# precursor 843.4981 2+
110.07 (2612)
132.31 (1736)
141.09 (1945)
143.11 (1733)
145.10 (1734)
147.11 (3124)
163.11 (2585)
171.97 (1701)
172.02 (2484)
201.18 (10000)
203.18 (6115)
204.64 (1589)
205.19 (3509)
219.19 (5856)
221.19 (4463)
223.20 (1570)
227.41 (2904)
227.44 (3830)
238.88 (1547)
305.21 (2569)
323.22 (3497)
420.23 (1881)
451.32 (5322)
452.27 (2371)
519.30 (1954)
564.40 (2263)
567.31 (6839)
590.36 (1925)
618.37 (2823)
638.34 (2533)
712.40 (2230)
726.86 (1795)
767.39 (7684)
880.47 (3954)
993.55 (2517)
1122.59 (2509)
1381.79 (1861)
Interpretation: (+304.21)-FDAELLEIK(+304.21)
Confidence: 99%
Not ruled out: none
Modified residues: an iTRAQ 8-plex tag on the N-terminus and an iTRAQ 8-plex tag on K9
Share of listed intensity explained: 33%
Cleavages seen: 8 of 8
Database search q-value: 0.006
Precursor neutral mass: 1684.982 Da
Residues the ladder does not order: none
Peak annotations:
110.07 (2612) = none
132.31 (1736) = none
141.09 (1945) = none
143.11 (1733) = none
145.10 (1734) = none
147.11 (3124) = none
163.11 (2585) = none
171.97 (1701) = none
172.02 (2484) = none
201.18 (10000) = none
203.18 (6115) = none
204.64 (1589) = none
205.19 (3509) = none
219.19 (5856) = none
221.19 (4463) = none
223.20 (1570) = none
227.41 (2904) = none
227.44 (3830) = none
238.88 (1547) = none
305.21 (2569) = cleaved tag
323.22 (3497) = none
420.23 (1881) = none
451.32 (5322) = y1
452.27 (2371) = b1
519.30 (1954) = none
564.40 (2263) = y2
567.31 (6839) = b2
590.36 (1925) = none
618.37 (2823) = none
638.34 (2533) = b3
712.40 (2230) = none
726.86 (1795) = none
767.39 (7684) = b4
880.47 (3954) = b5
993.55 (2517) = b6
1122.59 (2509) = b7
1381.79 (1861) = none

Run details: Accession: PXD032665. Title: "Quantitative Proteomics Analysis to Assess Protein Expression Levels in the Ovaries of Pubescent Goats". Derived from Capra hircus. The sample: strain: Anhui white goat; material: ovary; itraq mix: prepubertal and pubertal ovaries. The protein sample was treated with trypsin for digestion. Measured on Q Exactive HF.